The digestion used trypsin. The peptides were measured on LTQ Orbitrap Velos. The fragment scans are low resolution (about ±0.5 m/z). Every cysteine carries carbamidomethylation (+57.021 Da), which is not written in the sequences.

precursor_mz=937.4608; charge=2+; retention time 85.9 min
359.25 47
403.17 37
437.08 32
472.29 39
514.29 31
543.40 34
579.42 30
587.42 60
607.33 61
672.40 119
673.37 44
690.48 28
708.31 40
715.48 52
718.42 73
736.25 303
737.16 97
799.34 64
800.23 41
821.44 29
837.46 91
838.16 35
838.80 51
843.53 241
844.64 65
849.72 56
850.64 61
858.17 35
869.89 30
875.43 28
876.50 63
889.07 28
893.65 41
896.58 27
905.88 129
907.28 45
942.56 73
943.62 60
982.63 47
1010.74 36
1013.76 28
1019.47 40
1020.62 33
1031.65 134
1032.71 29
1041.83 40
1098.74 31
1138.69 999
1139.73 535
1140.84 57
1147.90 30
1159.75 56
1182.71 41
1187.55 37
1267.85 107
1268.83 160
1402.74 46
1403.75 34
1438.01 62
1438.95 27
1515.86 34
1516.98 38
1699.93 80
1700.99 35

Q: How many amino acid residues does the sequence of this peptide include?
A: The peptide is 16 residues long.

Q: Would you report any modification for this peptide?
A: Yes, report oxidation on M1.

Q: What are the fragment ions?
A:
  359.25 y3
  437.08 b3
  472.29 y4
  579.42 a5
  587.42 y5
  607.33 b5
  708.31 a6
  715.48 y6
  718.42 b6-H2O
  736.25 b6
  737.16 b6 isotope
  843.53 y7
  844.64 y7 isotope
  942.56 y8
  1031.65 b9
  1032.71 b9 isotope
  1041.83 y9
  1138.69 y10
  1139.73 y10 isotope
  1159.75 b10
  1267.85 y11
  1402.74 b12
  1403.75 b12 isotope
  1438.01 y13
  1438.95 y13 isotope
  1515.86 b13
  1516.98 b13 isotope
  1699.93 b15
  1700.99 b15 isotope

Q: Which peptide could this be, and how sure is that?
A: M(+15.99)ECGLEPVVQQDIAIR - 99%

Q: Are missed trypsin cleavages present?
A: Zero.

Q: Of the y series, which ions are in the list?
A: y3, y4, y5, y6, y7, y8, y9, y10, y11 and y13.

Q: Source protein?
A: Ig mu chain C region (P01875), residues 203 to 218 (other genes whose proteins hold it: 1).